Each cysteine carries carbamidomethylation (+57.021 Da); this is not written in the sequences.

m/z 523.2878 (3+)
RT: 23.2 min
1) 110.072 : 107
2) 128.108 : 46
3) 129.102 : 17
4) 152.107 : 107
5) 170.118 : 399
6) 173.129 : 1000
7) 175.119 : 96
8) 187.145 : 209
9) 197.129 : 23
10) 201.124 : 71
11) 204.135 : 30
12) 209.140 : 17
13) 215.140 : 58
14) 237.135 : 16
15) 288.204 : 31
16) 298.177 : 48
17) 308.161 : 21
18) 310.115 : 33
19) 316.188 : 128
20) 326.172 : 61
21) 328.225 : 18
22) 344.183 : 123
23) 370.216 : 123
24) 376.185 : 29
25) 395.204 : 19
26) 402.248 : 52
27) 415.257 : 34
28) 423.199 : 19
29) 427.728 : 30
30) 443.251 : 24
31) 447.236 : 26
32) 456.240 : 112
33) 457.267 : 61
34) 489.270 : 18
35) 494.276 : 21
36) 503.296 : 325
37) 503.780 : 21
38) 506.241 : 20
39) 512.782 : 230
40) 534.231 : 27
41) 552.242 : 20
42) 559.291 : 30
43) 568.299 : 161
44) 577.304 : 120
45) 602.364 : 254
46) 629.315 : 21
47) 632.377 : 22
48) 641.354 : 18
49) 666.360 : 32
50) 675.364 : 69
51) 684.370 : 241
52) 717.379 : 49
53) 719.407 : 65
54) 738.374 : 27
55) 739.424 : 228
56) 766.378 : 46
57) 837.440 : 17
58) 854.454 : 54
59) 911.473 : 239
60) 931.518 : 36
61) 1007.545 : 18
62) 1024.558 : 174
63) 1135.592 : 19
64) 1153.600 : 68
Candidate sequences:
1) SIK(hib)ELGDHVTNLR, probability 90%
Mods: hydroxyisobutyrylation on K3; Calculated monoisotopic mass: 1566.8366 Da; Share of listed intensity explained: 75%; Bonds covered: 12 of 12; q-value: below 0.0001; Protein: Ferritin heavy chain (Fth1, P09528); Organism: Mus musculus; Precursor neutral mass: 1566.842 Da; Stretches of unproven order: none
Peak labels: y_1 (175.119) | y_2 (288.204) | y_3 (402.248) | y_4 (503.296) | y_5 (602.364) | y_6 (739.424) | y_6^2+ (370.216) | y_7 (854.454) | y_7^2+ (427.728) | y_8 (911.473) | y_8^2+ (456.240) | y_9 (1024.558) | y_9^2+ (512.782) | y_10 (1153.600) | y_10^2+ (577.304) | y_11^2+ (684.370) | y_12^3+ (494.276) | b_2 (201.124) | b_3 (415.257) | y_8-H2O^2+ (447.236) | y_9-H2O^2+ (503.780) | y_10-H2O (1135.592) | y_10-H2O^2+ (568.299) | y_11-H2O^2+ (675.364) | a_2 (173.129) | int HV-CO (209.140) | int HV (237.135) | int GDH (310.115) | int K(hib)E-CO (316.188) | int K(hib)E-H2O (326.172) | int IK(hib) (328.225) | int K(hib)E (344.183) | int LGDH (423.199) | int IK(hib)E (457.267) | immonium H (110.072)

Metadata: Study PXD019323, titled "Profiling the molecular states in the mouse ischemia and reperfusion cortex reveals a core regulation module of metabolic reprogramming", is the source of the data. Source species: Mus musculus. The digest was prepared with trypsin. Setup: Q Exactive Plus, HCD.